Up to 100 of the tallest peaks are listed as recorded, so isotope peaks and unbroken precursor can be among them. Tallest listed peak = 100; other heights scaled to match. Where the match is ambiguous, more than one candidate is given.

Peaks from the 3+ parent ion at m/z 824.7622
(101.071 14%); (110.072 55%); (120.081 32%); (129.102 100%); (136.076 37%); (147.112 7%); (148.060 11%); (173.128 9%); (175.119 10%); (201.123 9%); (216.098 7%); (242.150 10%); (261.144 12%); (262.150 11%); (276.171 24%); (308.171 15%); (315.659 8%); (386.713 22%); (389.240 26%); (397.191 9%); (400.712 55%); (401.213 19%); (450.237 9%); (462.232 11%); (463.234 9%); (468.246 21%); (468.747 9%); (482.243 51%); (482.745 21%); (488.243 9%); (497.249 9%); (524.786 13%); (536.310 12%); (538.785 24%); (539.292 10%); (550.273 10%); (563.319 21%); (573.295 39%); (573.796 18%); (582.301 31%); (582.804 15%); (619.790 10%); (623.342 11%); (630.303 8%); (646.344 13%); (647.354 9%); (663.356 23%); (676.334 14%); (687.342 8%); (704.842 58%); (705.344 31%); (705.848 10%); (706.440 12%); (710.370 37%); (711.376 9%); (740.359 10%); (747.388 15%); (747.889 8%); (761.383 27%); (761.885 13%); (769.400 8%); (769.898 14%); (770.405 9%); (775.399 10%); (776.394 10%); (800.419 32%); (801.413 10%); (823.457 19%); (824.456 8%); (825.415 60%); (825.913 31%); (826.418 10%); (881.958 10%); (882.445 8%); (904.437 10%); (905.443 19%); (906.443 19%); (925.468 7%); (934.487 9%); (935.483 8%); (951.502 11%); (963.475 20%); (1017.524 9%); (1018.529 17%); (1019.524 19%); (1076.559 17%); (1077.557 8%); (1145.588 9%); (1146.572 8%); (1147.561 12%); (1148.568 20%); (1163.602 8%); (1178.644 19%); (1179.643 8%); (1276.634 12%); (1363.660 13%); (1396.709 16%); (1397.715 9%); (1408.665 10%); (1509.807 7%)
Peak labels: 148.06: y1 +E, 261.14: y2 +L, 389.24: y3 +K, 536.31: y4 +F, 623.34: y5 +S, 710.37: y6 +S, 951.50: y8 +QI, 1178.64: y11 +GGL, 1396.71: y13 +SM, 1509.81: y14 +L, 308.17: b3 +LGH, 550.27: b5 +NQ, 663.36: b6 +L, 800.42: b7 +H, 400.71: b7++, 963.48: b8 +Y, 482.24: b8++, 1076.56: b9 +L, 538.79: b9++, 1163.60: b10 +S, 582.30: b10++, 676.33: b12++ +MG, 1408.67: b13 +G, 704.84: b13++, 761.38: b14++ +L, 881.96: b16++ +QI, 925.47: b17++ +S, 934.49: y8-NH3, 646.34: y12-H2O++, 1017.52: y18-NH3++, 1145.59: b10-H2O, 1146.57: b10-NH3, 573.30: b10-H2O++, 1276.63: b11-H2O, 935.48: a8, 173.13: internal-LS-CO, 201.12: internal-LS, 242.15: internal-QL, 276.17: internal-FK, 450.24: internal-SSFK, 101.07: imm(Q), 110.07: imm(H), 120.08: imm(F), 136.08: imm(Y), 401.21: b7++ 13C, 482.75: b8++ 13C, 539.29: b9++ 13C, 573.80: b10-H2O++ 13C, 582.80: b10++ 13C, 705.34: b13++ 13C, 705.85: b13++ 13C2, 711.38: y6 13C, 761.89: b14++ 13C, 1077.56: b9 13C, 1179.64: y11 13C, 1397.72: y13 13C
First choice: LGHNQLHYLSMGGLQISSFKLE
Probability correct: 0.99
Mods: none; Elemental formula: C111H174N30O32S; Mass error: +0.7 ppm; Source protein: Galectin-2 (Lgals2, Q9CQW5); Taxon: Mus musculus; Observed mass: 2471.265 Da

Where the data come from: Taxon: Mus musculus. Sample conditions: genotype: wild type; material: intestine; extract: integral membrane fraction (carbonate-extracted); time: adult. The proteins underwent trypsin digestion.